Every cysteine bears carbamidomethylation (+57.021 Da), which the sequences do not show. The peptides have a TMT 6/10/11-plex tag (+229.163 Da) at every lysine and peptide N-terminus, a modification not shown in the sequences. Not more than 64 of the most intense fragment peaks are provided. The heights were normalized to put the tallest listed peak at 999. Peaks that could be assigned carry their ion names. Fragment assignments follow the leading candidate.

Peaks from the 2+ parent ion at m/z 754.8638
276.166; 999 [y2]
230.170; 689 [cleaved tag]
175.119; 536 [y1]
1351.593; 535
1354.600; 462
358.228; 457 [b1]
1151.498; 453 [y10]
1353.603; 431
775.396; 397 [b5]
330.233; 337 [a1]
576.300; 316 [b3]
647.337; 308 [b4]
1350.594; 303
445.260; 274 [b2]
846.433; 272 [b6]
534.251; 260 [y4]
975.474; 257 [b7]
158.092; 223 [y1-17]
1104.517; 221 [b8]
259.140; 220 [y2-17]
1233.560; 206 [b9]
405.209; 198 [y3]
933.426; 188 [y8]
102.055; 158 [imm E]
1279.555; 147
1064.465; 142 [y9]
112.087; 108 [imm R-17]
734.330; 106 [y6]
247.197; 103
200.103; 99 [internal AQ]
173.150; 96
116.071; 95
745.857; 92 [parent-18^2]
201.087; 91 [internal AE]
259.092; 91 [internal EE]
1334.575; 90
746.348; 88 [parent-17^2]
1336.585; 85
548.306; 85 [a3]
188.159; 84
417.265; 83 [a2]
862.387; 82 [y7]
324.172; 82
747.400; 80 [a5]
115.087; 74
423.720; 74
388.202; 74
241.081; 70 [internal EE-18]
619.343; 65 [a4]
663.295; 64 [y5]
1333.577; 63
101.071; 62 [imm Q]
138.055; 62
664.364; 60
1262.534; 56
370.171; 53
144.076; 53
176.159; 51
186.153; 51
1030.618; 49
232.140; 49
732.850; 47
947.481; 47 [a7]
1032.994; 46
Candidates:
1. QSMAQAEEETR - high, 99%
PTMs: only the fixed ones | Chemical formula: C57[13C]4H102N17[15N]O24S | Calculated mass: 1507.7140 Da | Explained intensity: 71% | Cleavages seen: 10 of 10 | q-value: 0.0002 | Organism: Mus musculus | Residues the ladder does not order: none

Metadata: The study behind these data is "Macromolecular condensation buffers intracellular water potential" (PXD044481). In terms of species, the sample is from Mus musculus. Recorded for this sample: material: primary lung fibroblasts; tmt channels: control, hypoosmotic, hyperosmotic, low temperature, high temperature (duplicates) mixed in one run. Enzymatic digestion was performed using trypsin. Fragmentation was carried out by HCD, with Q Exactive as the instrument.